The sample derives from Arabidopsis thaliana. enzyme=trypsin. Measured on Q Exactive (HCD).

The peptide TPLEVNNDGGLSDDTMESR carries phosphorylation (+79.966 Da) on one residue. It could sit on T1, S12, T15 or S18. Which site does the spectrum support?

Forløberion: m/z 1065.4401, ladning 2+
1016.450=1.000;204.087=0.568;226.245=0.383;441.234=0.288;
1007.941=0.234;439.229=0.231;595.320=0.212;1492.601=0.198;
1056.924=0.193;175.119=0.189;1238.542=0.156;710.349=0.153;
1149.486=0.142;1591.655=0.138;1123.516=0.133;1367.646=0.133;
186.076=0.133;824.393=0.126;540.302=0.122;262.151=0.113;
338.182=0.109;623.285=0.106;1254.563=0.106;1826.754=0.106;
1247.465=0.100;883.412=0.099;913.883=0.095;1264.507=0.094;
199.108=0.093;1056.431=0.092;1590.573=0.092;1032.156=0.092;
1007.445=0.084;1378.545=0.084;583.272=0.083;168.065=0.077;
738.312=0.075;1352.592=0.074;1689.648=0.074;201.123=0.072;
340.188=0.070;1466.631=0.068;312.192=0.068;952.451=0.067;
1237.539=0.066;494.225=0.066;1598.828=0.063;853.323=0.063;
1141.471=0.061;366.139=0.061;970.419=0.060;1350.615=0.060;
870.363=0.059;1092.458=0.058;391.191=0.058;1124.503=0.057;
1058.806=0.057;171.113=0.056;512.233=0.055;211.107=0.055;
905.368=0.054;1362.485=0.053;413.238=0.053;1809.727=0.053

Assigned site S12: TPLEVNNDGGLS[Phospho]DDTMESR. The evidence from y5+ at 623.285 and y6+ at 738.312 fits S12 and not T15. Evidence: y2+ at 262.151, y5+ at 623.285 and y6+ at 738.312. Fits S12. Does not fit S18. The assignment to S12 agrees with b4+ at 441.234, b5+ at 540.302 and y11+ at 1247.465, while the assignment to T1 does not.

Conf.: almost certain, 99%
Matched peaks: 171.113 a2+, 175.119 y1+, 199.108 b2+, 262.151 y2+, 312.192 b3+, 340.188 internal PLE, 391.191 y3+, 413.238 a4+, 441.234 b4+, 540.302 b5+, 623.285 y5+, 738.312 y6+, 883.412 b8+, 1016.450 parent-H3PO4++, 1056.431 parent-H2O++, 1056.924 parent-NH3++, 1092.458 y10-H3PO4+, 1149.486 y11-H3PO4+, 1247.465 y11+, 1264.507 y12-H3PO4+, 1362.485 y12+, 1378.545 y13-H3PO4+, 1492.601 y14-H3PO4+, 1590.573 y14+, 1591.655 y15-H3PO4+, 1689.648 y15+